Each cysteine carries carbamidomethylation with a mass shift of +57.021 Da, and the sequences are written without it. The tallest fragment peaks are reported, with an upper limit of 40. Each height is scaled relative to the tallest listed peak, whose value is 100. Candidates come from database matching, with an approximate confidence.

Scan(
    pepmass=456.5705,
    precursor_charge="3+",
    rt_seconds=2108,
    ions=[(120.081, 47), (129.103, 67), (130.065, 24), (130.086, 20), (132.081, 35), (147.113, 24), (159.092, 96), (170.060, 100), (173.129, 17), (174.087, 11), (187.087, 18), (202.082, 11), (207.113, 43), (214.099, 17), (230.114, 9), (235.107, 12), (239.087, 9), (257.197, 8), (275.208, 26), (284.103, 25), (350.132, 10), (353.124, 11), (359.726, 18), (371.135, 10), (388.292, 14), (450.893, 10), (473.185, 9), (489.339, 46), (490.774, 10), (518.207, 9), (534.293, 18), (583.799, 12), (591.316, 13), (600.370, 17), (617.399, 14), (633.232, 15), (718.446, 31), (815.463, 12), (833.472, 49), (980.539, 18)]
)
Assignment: WNSFDTQTLKK
Conf.: 0.99
Chemical formula: C62H94N16O19
Intensity explained: 74%
Species: Homo sapiens
Observed mass: 1366.690 Da
Stretches of unproven order: none
Assigned peaks:
- 147.11: y(1)
- 275.21: y(2)
- 388.29: y(3)
- 489.34: y(4)
- 617.40: y(5)
- 718.45: y(6)
- 359.73: y(6)²⁺
- 833.47: y(7)
- 980.54: y(8)
- 490.77: y(8)²⁺
- 534.29: y(9)²⁺
- 591.32: y(10)²⁺
- 129.10: y(1)-H2O
- 130.09: y(1)-NH3
- 257.20: y(2)-H2O
- 600.37: y(5)-NH3
- 815.46: y(7)-H2O
- 284.10: b(2)-NH3
- 371.14: b(3)-NH3
- 518.21: b(4)-NH3
- 633.23: b(5)-NH3
- 450.89: precursor-NH3³⁺
- 174.09: internal NS-CO
- 202.08: internal NS
- 207.11: internal SF-CO
- 230.11: internal TQ
- 235.11: internal SF
- 350.13: internal SFD
- 120.08: immonium F
- 159.09: immonium W

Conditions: The material is from Homo sapiens. Dissociation method: HCD.